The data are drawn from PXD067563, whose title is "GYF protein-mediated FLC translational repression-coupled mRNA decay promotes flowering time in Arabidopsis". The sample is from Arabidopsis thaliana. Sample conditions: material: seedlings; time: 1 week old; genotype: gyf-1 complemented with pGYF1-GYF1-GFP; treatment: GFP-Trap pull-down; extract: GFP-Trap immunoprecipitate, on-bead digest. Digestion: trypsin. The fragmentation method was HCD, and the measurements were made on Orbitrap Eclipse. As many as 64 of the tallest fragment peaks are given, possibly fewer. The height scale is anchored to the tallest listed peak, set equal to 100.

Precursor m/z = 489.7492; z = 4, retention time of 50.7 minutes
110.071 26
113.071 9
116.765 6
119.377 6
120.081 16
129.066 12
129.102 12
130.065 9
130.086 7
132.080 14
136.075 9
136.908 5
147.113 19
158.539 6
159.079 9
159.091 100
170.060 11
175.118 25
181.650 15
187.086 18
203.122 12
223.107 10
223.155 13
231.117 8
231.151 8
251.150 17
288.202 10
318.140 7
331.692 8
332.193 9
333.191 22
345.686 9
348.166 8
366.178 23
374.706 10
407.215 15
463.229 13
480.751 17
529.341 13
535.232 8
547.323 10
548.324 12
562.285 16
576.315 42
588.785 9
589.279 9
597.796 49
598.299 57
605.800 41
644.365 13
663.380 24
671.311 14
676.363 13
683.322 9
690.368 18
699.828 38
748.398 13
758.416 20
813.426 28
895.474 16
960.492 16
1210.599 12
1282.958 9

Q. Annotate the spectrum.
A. 175.118 y1, 288.202 y2, 529.341 y4, 644.365 y5, 758.416 y6, 895.474 y7, 597.796 y10(2+), 251.150 b2, 366.178 b3, 463.229 b4, 576.315 b5, 588.785 y10-H2O(2+), 589.279 y10-NH3(2+), 348.166 b3-H2O, 223.155 a2, 110.071 imm H, 159.091 imm W, 598.299 y10(2+) 13C

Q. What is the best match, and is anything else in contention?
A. HIDPLWPSDHNDQLLR
Confidence in the match: secure
Likely also present: AGMSYFHETIWK (3+, m/z 490.57): 129.066 b2, 147.113 y1, 333.191 y2, 547.323 y4, 676.363 y5, 813.426 y6, 960.492 y7